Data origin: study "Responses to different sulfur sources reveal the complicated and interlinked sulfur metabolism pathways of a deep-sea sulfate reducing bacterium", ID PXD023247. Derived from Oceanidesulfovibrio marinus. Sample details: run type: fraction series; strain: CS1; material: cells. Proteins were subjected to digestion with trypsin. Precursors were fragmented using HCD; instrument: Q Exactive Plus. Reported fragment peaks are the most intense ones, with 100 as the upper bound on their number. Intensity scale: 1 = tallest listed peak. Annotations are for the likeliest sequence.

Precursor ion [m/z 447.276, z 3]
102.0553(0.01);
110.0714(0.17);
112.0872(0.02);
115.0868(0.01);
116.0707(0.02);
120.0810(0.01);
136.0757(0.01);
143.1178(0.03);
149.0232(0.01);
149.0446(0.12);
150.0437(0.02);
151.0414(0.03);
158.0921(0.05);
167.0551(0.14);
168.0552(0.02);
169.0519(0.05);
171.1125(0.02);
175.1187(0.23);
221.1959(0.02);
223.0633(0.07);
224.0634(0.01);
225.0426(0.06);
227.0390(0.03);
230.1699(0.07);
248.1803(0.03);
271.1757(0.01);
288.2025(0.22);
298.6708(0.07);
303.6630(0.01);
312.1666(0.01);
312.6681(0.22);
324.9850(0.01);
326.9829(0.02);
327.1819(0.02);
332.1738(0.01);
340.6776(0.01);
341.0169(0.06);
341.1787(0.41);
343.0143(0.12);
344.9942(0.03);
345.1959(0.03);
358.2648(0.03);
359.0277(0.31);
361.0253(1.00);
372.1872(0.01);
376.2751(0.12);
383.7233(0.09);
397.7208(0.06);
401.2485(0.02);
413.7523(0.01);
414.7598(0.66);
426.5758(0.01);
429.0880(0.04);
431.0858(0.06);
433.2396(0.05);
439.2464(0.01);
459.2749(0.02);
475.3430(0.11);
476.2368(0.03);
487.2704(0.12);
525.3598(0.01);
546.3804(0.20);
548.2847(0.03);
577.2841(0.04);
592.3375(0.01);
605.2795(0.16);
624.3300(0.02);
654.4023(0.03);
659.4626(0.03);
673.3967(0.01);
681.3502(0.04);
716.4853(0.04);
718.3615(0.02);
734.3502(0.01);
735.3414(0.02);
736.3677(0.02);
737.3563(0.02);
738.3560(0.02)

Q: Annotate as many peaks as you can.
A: y1 +K(tmt) 376.2751 | y2 +V 475.3430 | y3 +A 546.3804 | y4 +I 659.4626 | y5 +G 716.4853 | b3 +(tmt)-AGE 487.2704 | b4 +H 624.3300 | b4++ 312.6681 | b5 +G 681.3502 | b5++ 341.1787 | b6++ +I 397.7208 | b7++ +A 433.2396 | y1-H2O 358.2648 | b4-H2O++ 303.6630 | b5-H2O++ 332.1738 | a3 459.2749 | immonium E 102.0553 | immonium H 110.0714 | whole tag 230.1699

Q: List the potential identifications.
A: (tmt)-AGEHGIAVK(tmt) - almost certain, 99%

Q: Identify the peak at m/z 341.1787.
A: The ion b5++ accounts for m/z 341.1787: the first 5 residues (AGEHG), charge 2+.